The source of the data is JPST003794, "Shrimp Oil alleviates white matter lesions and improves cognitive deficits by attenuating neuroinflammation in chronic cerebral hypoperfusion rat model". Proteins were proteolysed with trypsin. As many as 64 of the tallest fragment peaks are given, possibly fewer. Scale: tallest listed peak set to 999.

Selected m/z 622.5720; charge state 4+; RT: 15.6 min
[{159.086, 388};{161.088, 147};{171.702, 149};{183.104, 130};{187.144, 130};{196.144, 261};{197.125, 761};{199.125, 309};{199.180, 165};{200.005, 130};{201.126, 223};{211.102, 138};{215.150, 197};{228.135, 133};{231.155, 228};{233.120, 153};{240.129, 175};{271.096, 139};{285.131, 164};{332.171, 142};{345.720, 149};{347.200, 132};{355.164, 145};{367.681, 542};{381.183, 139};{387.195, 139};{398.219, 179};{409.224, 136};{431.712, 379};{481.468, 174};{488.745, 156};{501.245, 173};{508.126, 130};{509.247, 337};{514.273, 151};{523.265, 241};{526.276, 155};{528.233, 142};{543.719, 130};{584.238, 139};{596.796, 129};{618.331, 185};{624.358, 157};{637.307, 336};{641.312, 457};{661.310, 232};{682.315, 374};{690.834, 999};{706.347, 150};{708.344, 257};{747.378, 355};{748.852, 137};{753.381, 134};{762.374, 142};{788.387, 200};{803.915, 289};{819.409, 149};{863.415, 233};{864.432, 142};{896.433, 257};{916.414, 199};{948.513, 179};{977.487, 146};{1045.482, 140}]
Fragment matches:
y8^2	387.195
b2	201.126
b14^2	748.852
y7-18	641.312
y14-18^2	690.834
precursor-17^4	618.331
Peptide matches:
  LSFGDTLQVQNVHGAFNALGGADR - uncertain, 60%